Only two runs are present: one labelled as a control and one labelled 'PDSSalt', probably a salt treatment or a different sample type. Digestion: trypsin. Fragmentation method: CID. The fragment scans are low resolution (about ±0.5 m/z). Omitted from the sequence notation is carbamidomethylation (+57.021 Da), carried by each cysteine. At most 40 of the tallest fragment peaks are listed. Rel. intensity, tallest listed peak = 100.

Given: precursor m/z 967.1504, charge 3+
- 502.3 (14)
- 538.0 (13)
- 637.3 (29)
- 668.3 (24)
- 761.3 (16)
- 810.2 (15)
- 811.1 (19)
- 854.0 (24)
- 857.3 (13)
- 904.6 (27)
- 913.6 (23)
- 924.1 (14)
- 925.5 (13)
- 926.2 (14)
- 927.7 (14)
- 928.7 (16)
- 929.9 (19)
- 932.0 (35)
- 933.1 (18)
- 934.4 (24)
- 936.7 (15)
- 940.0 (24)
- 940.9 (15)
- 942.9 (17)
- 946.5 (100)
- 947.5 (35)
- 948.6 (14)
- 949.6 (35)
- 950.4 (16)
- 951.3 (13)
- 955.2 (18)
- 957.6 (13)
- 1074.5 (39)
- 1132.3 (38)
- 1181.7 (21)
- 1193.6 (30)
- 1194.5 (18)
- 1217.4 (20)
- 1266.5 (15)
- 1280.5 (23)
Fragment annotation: y5 (637.3); y8 (946.5); y9 (1074.5); y14 2+ (810.2); y15 2+ (854.0); y16 2+ (927.7); b10 (1193.6); b11 (1280.5); b15 2+ (857.3); b16 2+ (913.6); b20 2+ (1132.3); b21 2+ (1181.7); b16-H2O 2+ (904.6); y4 or y9 2+ (538.0); y8 M+1 (947.5); b10 M+1 (1194.5)
Match: NFEGIDKELFSPFTSLQPLVVACCK
Probability correct: 0.90
Modified residues: only the fixed ones
Calculated mass: 2898.4296 Da
Precursor mass error: -0.1 ppm
Intensity explained: 51%
Backbone bonds with an ion: 8 of 24
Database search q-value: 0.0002
Residues whose order the peaks leave open: N1-L9, P12-S15, P18-V20, A22-K25